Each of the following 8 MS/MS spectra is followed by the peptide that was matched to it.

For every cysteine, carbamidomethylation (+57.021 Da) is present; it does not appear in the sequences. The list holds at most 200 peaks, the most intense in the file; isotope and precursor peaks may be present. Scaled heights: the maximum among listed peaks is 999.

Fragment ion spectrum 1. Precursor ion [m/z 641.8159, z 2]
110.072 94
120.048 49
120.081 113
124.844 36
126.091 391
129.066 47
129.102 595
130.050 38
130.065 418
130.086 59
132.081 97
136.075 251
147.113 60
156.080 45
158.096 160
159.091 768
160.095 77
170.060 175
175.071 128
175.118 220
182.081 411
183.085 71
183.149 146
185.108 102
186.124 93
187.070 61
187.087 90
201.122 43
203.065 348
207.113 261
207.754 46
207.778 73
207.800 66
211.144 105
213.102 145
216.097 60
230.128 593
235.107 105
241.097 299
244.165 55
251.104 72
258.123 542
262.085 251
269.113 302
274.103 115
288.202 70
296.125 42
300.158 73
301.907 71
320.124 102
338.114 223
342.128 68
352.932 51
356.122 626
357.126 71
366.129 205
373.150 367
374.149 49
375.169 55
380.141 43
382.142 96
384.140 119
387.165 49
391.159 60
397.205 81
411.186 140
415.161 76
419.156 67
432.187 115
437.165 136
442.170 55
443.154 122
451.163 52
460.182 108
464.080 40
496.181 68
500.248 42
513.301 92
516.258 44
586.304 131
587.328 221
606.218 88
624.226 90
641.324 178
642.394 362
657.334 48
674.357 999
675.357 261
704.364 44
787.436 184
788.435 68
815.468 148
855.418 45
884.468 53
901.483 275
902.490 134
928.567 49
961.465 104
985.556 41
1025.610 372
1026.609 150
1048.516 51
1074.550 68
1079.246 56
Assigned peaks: 120.081 is F immonium; 175.118 is y1; 207.113 is a2; 235.107 is b2; 288.202 is y2; 382.142 is b3; 432.187 is b4-CH4SO; 496.181 is b4; 587.328 is y5; 657.334 is y6-NH3; 674.357 is y6; 675.357 is y6 M+1; 787.436 is y7; 788.435 is y7 M+1; 901.483 is y8; 902.490 is y8 M+1; 1048.516 is y9
Call: SFM(+15.99)NISGNQIR, 0.99
Share of listed intensity explained: 20%; Neutral mass: 1281.617 Da

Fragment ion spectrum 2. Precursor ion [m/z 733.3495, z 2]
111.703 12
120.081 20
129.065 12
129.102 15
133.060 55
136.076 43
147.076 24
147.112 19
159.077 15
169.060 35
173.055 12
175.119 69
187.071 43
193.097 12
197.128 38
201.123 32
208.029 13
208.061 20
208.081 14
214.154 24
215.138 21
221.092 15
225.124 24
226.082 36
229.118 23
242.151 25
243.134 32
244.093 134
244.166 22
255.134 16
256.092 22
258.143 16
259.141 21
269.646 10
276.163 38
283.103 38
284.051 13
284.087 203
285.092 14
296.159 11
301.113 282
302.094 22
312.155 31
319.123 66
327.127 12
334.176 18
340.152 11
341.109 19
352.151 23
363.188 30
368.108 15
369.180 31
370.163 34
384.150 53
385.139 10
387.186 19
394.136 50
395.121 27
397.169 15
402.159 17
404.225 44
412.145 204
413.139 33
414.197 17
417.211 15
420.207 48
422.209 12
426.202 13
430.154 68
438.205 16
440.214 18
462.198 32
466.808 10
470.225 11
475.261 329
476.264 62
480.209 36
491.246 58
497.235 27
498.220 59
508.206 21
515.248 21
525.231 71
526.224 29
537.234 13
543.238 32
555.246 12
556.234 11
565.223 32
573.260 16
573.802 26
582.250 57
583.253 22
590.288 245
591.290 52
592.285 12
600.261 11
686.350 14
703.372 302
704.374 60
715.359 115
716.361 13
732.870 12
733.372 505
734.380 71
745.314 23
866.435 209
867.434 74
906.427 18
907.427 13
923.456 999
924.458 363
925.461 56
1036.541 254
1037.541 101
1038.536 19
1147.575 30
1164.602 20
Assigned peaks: 136.076 is Y immonium; 159.077 is a2; 169.060 is b2-H2O; 173.055 is int. GD; 175.119 is y1; 187.071 is b2; 193.097 is int. GY-CO; 201.123 is int. ID-CO; 214.154 is int. QL-CO; 221.092 is int. GY; 229.118 is int. ID; 242.151 is int. QL; 244.093 is int. DQ; 259.141 is y2-NH3; 276.163 is y2; 284.087 is b3-H2O; 285.092 is b3-H2O M+1; 301.113 is int. GDQ; 334.176 is int. LGY; 402.159 is a4; 404.225 is y3; 412.145 is b4-H2O; 414.197 is int. GDQL; 430.154 is b4; 475.261 is y4; 476.264 is y4 M+1; 515.248 is a5; 525.231 is b5-H2O; 543.238 is b5; 573.260 is y5-NH3; 573.802 is y10-H2O^2+; 582.250 is b6-H2O; 583.253 is b6-H2O M+1; 590.288 is y5; 591.290 is y5 M+1; 600.261 is b6; 686.350 is y6-NH3; 703.372 is y6; 704.374 is y6 M+1; 745.314 is b7-H2O; 866.435 is y7; 867.434 is y7 M+1; 906.427 is y8-NH3; 907.427 is y8-NH3 M+1; 923.456 is y8; 924.458 is y8 M+1; 925.461 is y8 M+2; 1036.541 is y9; 1037.541 is y9 M+1; 1038.536 is y9 M+2; 1147.575 is y10-NH3; 1164.602 is y10
Call: EGDQLGYIDAQTR, 0.99
Share of listed intensity explained: 69%; Neutral mass: 1464.684 Da

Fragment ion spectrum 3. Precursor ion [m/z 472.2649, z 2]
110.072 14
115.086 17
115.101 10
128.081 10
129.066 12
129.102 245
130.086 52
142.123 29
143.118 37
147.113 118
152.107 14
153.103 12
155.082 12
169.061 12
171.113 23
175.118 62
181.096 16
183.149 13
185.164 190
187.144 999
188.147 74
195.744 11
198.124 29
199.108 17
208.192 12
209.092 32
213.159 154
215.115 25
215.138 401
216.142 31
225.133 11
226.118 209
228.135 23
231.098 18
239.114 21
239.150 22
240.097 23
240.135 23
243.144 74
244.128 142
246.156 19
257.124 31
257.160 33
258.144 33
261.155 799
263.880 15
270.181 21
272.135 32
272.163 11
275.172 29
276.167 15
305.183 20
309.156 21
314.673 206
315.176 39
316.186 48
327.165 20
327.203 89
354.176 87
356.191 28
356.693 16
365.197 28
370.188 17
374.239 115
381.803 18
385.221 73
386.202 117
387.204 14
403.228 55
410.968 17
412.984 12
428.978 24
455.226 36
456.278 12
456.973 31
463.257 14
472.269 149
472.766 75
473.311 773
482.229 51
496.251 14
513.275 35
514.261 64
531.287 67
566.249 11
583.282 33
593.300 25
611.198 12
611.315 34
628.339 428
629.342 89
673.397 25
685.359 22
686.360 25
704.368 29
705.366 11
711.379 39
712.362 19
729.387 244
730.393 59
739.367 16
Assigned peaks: 129.102 is y1-H2O; 130.086 is y1-NH3; 147.113 is y1; 171.113 is int. TP-CO; 181.096 is int. TP-H2O; 187.144 is a2; 188.147 is a2 M+1; 198.124 is int. PQ-CO; 199.108 is int. TP; 215.138 is b2; 216.142 is b2 M+1; 226.118 is int. PQ; 257.124 is int. QQ; 257.160 is y2-H2O; 258.144 is y2-NH3; 275.172 is y2; 309.156 is int. TPQ-H2O; 314.673 is y5^2+; 315.176 is y5^2+ M+1; 316.186 is b3; 327.165 is int. TPQ; 354.176 is int. PQQ; 356.191 is y6-H2O^2+; 356.693 is y6-H2O^2+ M+1; 365.197 is y6^2+; 385.221 is y3-H2O; 386.202 is y3-NH3; 387.204 is y3-NH3 M+1; 403.228 is y3; 455.226 is int. TPQQ; 463.257 is precursor-H2O^2+; 513.275 is y4-H2O; 514.261 is y4-NH3; 531.287 is y4; 611.315 is y5-NH3; 628.339 is y5; 629.342 is y5 M+1; 711.379 is y6-H2O; 712.362 is y6-NH3; 729.387 is y6; 730.393 is y6 M+1
Call: TLTPQQQK, 0.99
Share of listed intensity explained: 54%; Neutral mass: 942.515 Da

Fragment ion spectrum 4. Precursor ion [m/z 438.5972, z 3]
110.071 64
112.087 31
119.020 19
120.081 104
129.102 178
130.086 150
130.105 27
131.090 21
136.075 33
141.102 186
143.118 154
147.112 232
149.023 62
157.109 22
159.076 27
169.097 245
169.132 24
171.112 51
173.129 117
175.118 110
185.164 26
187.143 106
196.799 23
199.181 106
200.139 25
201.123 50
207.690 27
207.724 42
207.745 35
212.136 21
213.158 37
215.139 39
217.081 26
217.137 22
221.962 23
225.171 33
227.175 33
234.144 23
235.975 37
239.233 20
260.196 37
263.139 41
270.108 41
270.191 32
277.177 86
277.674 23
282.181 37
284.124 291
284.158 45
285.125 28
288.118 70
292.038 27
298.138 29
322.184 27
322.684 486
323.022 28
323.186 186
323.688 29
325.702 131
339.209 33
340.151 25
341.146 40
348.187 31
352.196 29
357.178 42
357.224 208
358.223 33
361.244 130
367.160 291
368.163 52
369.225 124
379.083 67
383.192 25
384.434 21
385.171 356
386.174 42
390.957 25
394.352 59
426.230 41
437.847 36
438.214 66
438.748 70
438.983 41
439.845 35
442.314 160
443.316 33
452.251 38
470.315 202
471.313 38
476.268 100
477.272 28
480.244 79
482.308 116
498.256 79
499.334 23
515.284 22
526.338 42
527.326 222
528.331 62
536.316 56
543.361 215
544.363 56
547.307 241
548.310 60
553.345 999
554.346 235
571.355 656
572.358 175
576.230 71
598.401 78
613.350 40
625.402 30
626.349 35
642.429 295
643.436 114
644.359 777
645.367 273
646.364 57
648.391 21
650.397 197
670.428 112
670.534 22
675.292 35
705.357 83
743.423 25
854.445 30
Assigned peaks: 112.087 is R-NH3 immonium; 129.102 is y1-H2O; 130.086 is y1-NH3; 130.105 is y1-H2O M+1; 131.090 is y1-NH3 M+1; 141.102 is int. PA-CO; 147.112 is y1; 169.097 is int. PA; 173.129 is int. LS-CO; 187.143 is int. IT-CO; 201.123 is int. LS; 215.139 is int. IT; 217.081 is int. DT; 260.196 is y2; 270.108 is int. ADT-H2O; 270.191 is b2; 277.177 is b5-H2O^2+; 284.124 is int. PAD; 285.125 is int. PAD M+1; 288.118 is int. ADT; 322.684 is y6^2+; 323.186 is y6^2+ M+1; 323.688 is y6^2+ M+2; 339.209 is b3-H2O; 357.224 is b3; 361.244 is y3; 383.192 is int. VPAD; 385.171 is int. PADT; 386.174 is int. PADT M+1; 476.268 is y4; 477.272 is y4 M+1; 498.256 is int. PADTI; 543.361 is a5; 544.363 is a5 M+1; 547.307 is y5; 548.310 is y5 M+1; 553.345 is b5-H2O; 554.346 is b5-H2O M+1; 571.355 is b5; 572.358 is b5 M+1; 626.349 is y6-H2O; 642.429 is a6; 643.436 is a6 M+1; 644.359 is y6; 645.367 is y6 M+1; 646.364 is y6 M+2; 670.428 is b6; 743.423 is y7
Call: RLSITVPADTIK, 0.99
Share of listed intensity explained: 64%; Neutral mass: 1312.770 Da

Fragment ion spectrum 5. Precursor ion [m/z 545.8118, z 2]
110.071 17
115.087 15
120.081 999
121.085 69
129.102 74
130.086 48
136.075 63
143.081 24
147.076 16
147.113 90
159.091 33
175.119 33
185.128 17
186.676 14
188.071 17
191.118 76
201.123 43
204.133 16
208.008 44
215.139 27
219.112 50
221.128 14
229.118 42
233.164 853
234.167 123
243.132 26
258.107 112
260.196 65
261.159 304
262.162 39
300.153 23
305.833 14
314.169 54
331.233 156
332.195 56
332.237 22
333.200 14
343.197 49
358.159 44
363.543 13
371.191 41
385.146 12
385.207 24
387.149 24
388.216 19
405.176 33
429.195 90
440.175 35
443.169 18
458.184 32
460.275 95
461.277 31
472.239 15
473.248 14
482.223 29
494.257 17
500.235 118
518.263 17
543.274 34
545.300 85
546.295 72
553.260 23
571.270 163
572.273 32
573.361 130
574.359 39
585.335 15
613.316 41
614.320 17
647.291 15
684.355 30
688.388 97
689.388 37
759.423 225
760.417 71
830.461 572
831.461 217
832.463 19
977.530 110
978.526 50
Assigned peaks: 115.087 is int. AA-CO; 120.081 is F immonium; 121.085 is F immonium M+1; 129.102 is y1-H2O; 130.086 is y1-NH3; 143.081 is int. AA; 147.113 is y1; 185.128 is int. AL; 191.118 is int. FA-CO; 201.123 is int. DI-CO; 215.139 is int. IE-CO; 219.112 is int. FA; 229.118 is int. DI; 233.164 is a2; 234.167 is a2 M+1; 243.132 is int. IE; 258.107 is int. AAD; 260.196 is y2; 261.159 is b2; 262.162 is b2 M+1; 300.153 is int. ADI; 314.169 is int. IEA; 331.233 is y3; 332.195 is b3; 332.237 is y3 M+1; 333.200 is b3 M+1; 358.159 is int. DIE; 371.191 is int. AADI; 405.176 is int. FAAD; 429.195 is int. ADIE; 460.275 is y4; 461.277 is y4 M+1; 518.263 is b5; 573.361 is y5; 688.388 is y6; 689.388 is y6 M+1; 759.423 is y7; 830.461 is y8; 831.461 is y8 M+1; 832.463 is y8 M+2; 977.530 is y9; 978.526 is y9 M+1
Call: LFAADIEALK, 0.99
Share of listed intensity explained: 80%; Neutral mass: 1089.609 Da

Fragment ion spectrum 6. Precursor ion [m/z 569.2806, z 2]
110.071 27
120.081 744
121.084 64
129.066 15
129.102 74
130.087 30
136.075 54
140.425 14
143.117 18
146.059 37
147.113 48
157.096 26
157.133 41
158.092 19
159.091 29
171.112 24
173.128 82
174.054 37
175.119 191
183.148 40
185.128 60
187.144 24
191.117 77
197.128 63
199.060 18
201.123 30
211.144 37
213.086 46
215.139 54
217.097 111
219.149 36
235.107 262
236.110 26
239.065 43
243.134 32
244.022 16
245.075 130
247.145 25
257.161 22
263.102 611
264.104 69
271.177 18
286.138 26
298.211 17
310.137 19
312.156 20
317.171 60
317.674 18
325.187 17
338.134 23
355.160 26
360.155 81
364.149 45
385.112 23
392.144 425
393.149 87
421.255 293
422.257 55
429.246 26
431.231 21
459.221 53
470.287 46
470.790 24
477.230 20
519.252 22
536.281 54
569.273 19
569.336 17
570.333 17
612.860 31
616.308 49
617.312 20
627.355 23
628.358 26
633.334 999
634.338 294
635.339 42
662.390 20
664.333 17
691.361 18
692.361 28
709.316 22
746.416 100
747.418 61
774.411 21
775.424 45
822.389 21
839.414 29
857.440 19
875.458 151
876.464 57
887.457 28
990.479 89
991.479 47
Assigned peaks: 120.081 is F immonium; 121.084 is F immonium M+1; 158.092 is y1-NH3; 175.119 is y1; 183.148 is int. IP-CO; 211.144 is int. IP; 213.086 is int. PD; 215.139 is int. EI-CO; 219.149 is int. FV-CO; 235.107 is a2; 236.110 is a2 M+1; 243.134 is int. EI; 245.075 is int. DE; 247.145 is int. FV; 257.161 is y2-NH3; 263.102 is b2; 264.104 is b2 M+1; 317.171 is y5^2+; 317.674 is y5^2+ M+1; 360.155 is int. PDF; 364.149 is a3; 392.144 is b3; 393.149 is b3 M+1; 421.255 is y3; 422.257 is y3 M+1; 459.221 is int. PDFV; 519.252 is y4-NH3; 536.281 is y4; 616.308 is y5-NH3; 617.312 is y5-NH3 M+1; 633.334 is y5; 634.338 is y5 M+1; 635.339 is y5 M+2; 746.416 is y6; 747.418 is y6 M+1; 875.458 is y7; 876.464 is y7 M+1; 990.479 is y8; 991.479 is y8 M+1
Call: FDEIPDFVR, 0.99
Share of listed intensity explained: 76%; Neutral mass: 1136.547 Da

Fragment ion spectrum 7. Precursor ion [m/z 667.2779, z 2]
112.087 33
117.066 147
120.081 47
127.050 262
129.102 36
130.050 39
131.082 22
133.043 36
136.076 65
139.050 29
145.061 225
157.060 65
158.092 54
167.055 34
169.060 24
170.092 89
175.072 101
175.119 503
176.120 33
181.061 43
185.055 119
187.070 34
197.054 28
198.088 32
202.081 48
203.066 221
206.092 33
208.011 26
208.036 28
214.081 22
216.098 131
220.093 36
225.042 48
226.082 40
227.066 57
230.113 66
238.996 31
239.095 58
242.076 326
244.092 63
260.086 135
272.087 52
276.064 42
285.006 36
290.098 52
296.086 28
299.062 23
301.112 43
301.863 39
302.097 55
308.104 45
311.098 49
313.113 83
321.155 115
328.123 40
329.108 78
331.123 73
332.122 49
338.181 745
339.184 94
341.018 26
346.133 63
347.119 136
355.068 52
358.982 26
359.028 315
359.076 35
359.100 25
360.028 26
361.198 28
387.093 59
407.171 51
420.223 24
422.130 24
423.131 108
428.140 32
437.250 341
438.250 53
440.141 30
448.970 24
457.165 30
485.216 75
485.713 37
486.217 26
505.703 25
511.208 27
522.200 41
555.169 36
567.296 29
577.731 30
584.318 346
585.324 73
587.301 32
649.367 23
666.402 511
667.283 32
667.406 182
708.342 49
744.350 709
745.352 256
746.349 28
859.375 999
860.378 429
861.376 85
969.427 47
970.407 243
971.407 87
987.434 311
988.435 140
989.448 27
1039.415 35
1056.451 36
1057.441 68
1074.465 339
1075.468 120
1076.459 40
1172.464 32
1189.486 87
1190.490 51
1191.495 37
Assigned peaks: 112.087 is R-NH3 immonium; 117.066 is a2; 120.081 is F immonium; 127.050 is b2-H2O; 133.043 is C(cam) immonium; 136.076 is Y immonium; 145.061 is b2; 158.092 is y1-NH3; 175.072 is int. SD-CO; 175.119 is y1; 176.120 is y1 M+1; 185.055 is int. SD-H2O; 198.088 is int. SQ-H2O; 203.066 is int. SD; 216.098 is int. SQ; 242.076 is b3-H2O; 244.092 is int. QD; 260.086 is b3; 272.087 is int. SDS-H2O; 276.064 is int. DC; 290.098 is int. SDS; 308.104 is int. CF; 313.113 is int. DSQ-H2O; 321.155 is y2-NH3; 329.108 is b4-H2O; 331.123 is int. DSQ; 338.181 is y2; 339.184 is y2 M+1; 347.119 is b4; 407.171 is int. CFV; 420.223 is y3-NH3; 423.131 is int. DCF; 437.250 is y3; 438.250 is y3 M+1; 457.165 is b5-H2O; 485.216 is y7-H2O^2+; 485.713 is y7-H2O^2+ M+1; 486.217 is y7-H2O^2+ M+2; 522.200 is int. DCFV; 567.296 is y4-NH3; 584.318 is y4; 585.324 is y4 M+1; 744.350 is y5; 745.352 is y5 M+1; 746.349 is y5 M+2; 859.375 is y6; 860.378 is y6 M+1; 861.376 is y6 M+2; 969.427 is y7-H2O; 970.407 is y7-NH3; 971.407 is y7-NH3 M+1; 987.434 is y7; 988.435 is y7 M+1; 1056.451 is y8-H2O; 1057.441 is y8-NH3; 1074.465 is y8; 1075.468 is y8 M+1; 1172.464 is y9-NH3; 1189.486 is y9; 1190.490 is y9 M+1; 1191.495 is y9 M+2
Call: GSDSQDCFVYR, 0.99
Share of listed intensity explained: 75%; Neutral mass: 1332.541 Da

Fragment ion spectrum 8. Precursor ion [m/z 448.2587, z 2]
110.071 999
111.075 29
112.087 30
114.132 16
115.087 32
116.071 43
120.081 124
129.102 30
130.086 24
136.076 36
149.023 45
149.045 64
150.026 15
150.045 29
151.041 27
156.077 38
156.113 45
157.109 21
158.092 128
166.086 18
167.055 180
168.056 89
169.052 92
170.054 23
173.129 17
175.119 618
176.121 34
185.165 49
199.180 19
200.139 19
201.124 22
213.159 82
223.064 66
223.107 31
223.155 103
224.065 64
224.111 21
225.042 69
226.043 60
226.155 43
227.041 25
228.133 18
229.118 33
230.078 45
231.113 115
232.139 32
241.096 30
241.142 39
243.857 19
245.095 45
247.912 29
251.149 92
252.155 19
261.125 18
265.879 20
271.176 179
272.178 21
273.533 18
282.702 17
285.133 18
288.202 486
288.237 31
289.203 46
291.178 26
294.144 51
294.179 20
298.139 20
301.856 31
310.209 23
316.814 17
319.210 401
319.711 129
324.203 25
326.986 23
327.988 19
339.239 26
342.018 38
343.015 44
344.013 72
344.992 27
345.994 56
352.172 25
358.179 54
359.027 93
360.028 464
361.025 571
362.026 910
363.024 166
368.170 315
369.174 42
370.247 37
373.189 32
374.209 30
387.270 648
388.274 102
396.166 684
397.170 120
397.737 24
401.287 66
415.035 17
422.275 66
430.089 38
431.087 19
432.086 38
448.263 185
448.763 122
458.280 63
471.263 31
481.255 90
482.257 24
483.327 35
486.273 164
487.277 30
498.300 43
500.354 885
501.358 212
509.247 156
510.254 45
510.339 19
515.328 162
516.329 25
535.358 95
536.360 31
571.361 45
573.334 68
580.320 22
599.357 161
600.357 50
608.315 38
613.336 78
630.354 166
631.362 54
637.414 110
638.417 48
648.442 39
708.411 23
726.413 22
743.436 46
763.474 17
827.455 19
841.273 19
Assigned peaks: 110.071 is H immonium; 111.075 is H immonium M+1; 112.087 is R-NH3 immonium; 120.081 is F immonium; 157.109 is y1-H2O; 158.092 is y1-NH3; 175.119 is y1; 176.121 is y1 M+1; 185.165 is int. LV-CO; 213.159 is int. LV; 223.155 is int. HL-CO; 231.113 is a2; 241.096 is b2-H2O; 251.149 is int. HL; 252.155 is int. HL M+1; 271.176 is y2-NH3; 272.178 is y2-NH3 M+1; 285.133 is int. FH; 288.202 is y2; 289.203 is y2 M+1; 319.210 is y5^2+; 319.711 is y5^2+ M+1; 368.170 is a3; 369.174 is a3 M+1; 370.247 is y3-NH3; 387.270 is y3; 388.274 is y3 M+1; 396.166 is b3; 397.170 is b3 M+1; 481.255 is a4; 482.257 is a4 M+1; 483.327 is y4-NH3; 500.354 is y4; 501.358 is y4 M+1; 509.247 is b4; 510.254 is b4 M+1; 580.320 is a5; 608.315 is b5; 637.414 is y5; 638.417 is y5 M+1
Call: (-17.03)-QFHLVLR, 0.90
Share of listed intensity explained: 53%; Neutral mass: 894.503 Da

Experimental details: Proteolytic enzyme: trypsin. These are HCD spectra acquired on Q Exactive.